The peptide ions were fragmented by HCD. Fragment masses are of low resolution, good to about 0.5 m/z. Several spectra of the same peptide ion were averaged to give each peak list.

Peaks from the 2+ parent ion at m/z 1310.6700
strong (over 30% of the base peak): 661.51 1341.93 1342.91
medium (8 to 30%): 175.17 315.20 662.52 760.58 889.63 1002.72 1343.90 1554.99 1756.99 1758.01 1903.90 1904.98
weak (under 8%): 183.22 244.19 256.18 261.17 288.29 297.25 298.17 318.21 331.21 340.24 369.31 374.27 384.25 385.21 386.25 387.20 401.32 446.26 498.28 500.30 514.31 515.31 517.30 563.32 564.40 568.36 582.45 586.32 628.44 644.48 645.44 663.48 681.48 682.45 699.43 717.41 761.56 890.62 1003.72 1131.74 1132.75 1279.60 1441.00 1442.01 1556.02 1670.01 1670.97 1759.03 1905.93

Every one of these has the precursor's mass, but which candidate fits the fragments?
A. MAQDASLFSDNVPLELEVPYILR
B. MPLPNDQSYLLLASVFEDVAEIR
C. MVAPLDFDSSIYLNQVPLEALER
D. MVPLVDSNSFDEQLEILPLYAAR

Candidate A: MAQDASLFSDNVPLELEVPYILR. The number of matched b and y ions is 20 for A, 2 for B, 2 for C and 1 for D.

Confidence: 99%
Fragment matches:
y1 or a2	175.17
y2	288.29
b3	331.21
y3	401.32
b4	446.26
b5-NH3	500.30
b5	517.30
y4	564.40
b6-H2O	586.32
y5-NH3	644.48
y5	661.51
y5 13C	662.52
b7-H2O	699.43
b7	717.41
y6	760.58
y6 13C	761.56
y7	889.63
y7 13C	890.62
y8	1002.72
y8 13C	1003.72
y9	1131.74
y9 13C	1132.75
b12	1279.60
y11	1341.93
y11 13C	1342.91
y12	1441.00
y12 13C	1442.01
y13	1554.99
y13 13C	1556.02
y14	1670.01
y14 13C	1670.97
y15	1756.99
y15 13C	1758.01